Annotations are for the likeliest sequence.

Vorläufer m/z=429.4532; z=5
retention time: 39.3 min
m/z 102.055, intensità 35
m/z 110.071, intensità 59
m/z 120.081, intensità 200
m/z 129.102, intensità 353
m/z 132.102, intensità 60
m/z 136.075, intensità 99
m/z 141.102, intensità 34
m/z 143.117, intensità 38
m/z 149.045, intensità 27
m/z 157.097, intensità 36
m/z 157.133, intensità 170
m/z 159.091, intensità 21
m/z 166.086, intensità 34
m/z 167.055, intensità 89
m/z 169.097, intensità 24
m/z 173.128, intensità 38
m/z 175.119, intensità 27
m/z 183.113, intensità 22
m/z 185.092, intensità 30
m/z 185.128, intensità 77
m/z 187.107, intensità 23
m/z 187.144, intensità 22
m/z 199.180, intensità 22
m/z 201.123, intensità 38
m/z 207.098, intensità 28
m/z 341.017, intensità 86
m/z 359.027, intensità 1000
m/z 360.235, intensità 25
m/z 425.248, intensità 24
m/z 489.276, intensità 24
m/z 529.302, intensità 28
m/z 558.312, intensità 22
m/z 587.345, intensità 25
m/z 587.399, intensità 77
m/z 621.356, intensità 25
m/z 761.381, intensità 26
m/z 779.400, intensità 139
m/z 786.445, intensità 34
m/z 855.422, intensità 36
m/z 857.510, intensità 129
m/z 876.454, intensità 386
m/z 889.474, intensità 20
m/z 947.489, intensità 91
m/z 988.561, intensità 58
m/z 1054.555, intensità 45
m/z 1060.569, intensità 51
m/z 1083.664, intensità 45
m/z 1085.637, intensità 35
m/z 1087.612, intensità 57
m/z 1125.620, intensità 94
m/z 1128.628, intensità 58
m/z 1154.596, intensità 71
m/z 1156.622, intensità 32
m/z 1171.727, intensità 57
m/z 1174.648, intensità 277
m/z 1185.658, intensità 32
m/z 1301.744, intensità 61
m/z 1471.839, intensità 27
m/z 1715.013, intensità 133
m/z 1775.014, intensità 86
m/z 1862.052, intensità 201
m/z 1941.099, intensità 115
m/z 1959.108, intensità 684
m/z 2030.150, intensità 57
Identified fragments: 779.400 -> y6, 876.454 -> y7, 947.489 -> y8, 1060.569 -> y9, 587.345 -> y10++, 1301.744 -> y11, 1775.014 -> y15, 1862.052 -> y16, 621.356 -> y16+++, 1959.108 -> y17, 2030.150 -> y18, 185.128 -> b2, 1083.664 -> b10, 761.381 -> y6-H2O, 1156.622 -> y10-NH3, 1941.099 -> y17-H2O, 157.133 -> a2, 102.055 -> Imm-E, 136.075 -> Imm-Y
Suggested sequence: LAPSTMKIKIIAPPERKYS
Estimated confidence: very strong
Next best: nothing close
PTMs: none | Precursor mass error: +2.9 ppm | Bonds covered: 10 of 18 | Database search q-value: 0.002 | Neutral mass: 2142.230 Da | Order taken from the database: T5-I8, P14-S19

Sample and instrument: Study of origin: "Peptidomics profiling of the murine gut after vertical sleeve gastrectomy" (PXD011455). Derived from Mus musculus. The study asks whether raised plasma GLP-1 and PYY after bariatric surgery come from changes in gut hormone production. Peptides were profiled in stomach, intestinal regions and pancreas of mice after vertical sleeve gastrectomy or sham surgery. Conditions of this sample: extract: 80% acetonitrile supernatant, HLB solid phase extraction, reduced and alkylated peptides. Measurement was carried out with no protease digestion. Instrument for these spectra: Q Exactive.